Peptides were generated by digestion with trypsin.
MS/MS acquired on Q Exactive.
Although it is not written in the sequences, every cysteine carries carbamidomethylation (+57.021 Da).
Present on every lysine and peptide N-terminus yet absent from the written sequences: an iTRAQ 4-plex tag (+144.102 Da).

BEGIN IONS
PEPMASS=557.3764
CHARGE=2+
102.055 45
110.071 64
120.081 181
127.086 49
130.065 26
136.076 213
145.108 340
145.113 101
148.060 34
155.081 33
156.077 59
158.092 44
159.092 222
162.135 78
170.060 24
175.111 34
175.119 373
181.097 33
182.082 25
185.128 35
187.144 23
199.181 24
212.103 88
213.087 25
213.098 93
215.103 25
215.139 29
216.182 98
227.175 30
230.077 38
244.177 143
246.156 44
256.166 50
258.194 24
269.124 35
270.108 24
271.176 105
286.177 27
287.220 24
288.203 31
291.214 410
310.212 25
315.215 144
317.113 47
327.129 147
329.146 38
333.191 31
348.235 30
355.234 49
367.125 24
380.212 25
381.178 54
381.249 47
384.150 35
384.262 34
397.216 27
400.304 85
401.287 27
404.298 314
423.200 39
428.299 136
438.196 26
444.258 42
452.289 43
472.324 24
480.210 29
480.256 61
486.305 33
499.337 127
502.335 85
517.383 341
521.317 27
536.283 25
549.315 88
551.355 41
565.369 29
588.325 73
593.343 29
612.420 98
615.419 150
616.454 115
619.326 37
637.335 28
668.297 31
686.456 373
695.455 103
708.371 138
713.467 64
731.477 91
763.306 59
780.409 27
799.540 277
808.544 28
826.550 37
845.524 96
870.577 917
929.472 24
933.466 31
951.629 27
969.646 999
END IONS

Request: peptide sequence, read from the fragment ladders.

Taking the precursor at m/z 557.3764 with its charge of 2+, we get a neutral mass of 1112.738 Da.

From the C-terminus, the y series, with water plus one proton (19.018) as its origin:
y1 175.119: +156.101 = R
y2 288.203: +113.084 = L/I
y3 401.287: +113.084 = L/I
y4 502.335: +101.048 = T
y5 615.419: +113.084 = L/I
y6 686.456: +71.037 = A
y7 799.540: +113.084 = L/I
y8 870.577: +71.037 = A
Delta (MH+ - last y): 243.17 = V with the terminal +144.10

b ladder, read from the N-terminal end, beginning with a proton (1.007):
b1 244.177: +243.170 = V with the terminal +144.10
b2 315.215: +71.038 = A
b3 428.299: +113.084 = L/I
b4 499.337: +71.038 = A
b5 612.420: +113.083 = L/I
b6 713.467: +101.047 = T
b7 826.550: +113.083 = L/I
Delta mass, final b ion to full peptide (MH+ minus water): 269.18 = a gap that could be L/I + R

Matched peptide: VALALTLLR. Calculated mass: 1112.740 Da. The masses do not tell L from I, so that choice is not read from the ladders.

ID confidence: 0.99
Explained peaks: 145.108 = cleaved tag, 158.092 = y1-NH3, 175.119 = y1, 216.182 = a1, 244.177 = b1, 256.166 = internal ALA, 271.176 = y2-NH3, 286.177 = internal ALT, 287.220 = a2, 288.203 = y2, 315.215 = b2, 384.262 = y3-NH3, 400.304 = a3, 401.287 = y3, 428.299 = b3, 499.337 = b4, 502.335 = y4, 612.420 = b5, 615.419 = y5, 686.456 = y6, 695.455 = b6-H2O, 713.467 = b6, 799.540 = y7, 808.544 = b7-H2O, 826.550 = b7, 870.577 = y8